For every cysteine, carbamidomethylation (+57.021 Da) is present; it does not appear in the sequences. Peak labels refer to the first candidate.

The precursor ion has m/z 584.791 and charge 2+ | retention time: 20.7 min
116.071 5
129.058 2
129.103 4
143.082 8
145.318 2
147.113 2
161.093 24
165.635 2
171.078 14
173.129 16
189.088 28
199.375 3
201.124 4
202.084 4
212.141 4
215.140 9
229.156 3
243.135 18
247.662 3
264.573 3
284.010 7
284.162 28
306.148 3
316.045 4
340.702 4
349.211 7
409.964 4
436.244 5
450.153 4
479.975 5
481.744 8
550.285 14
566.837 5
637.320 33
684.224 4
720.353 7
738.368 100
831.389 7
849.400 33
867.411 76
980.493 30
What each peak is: y1 at 147.113, y3 at 349.211, y4 at 436.244, y5 at 550.285, y6 at 637.320, y7 at 738.368, y8 at 867.411, y9 at 980.493, b2 at 189.088, y1-H2O at 129.103, y7-H2O at 720.353, y8-H2O at 849.400, y9-H2O++ at 481.744, b2-H2O at 171.078, b3-H2O at 284.162, a2 at 161.093, int. SL-CO at 173.129, int. SL at 201.124, int. SN at 202.084, int. LE-CO at 215.140, int. LE at 243.135
Call: TSLETSNSTTK
Probability: 99%
Modifications: none | Elemental formula: C46H81N13O22 | Monoisotopic mass: 1167.5619 Da | Matched intensity: 85% | Bond coverage: 8 of 10 | Measured neutral mass: 1167.567 Da | Stretches of unproven order: T1-S2

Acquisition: The sample was taken from Homo sapiens. Cleaved with trypsin. MS2 fragmentation method: HCD.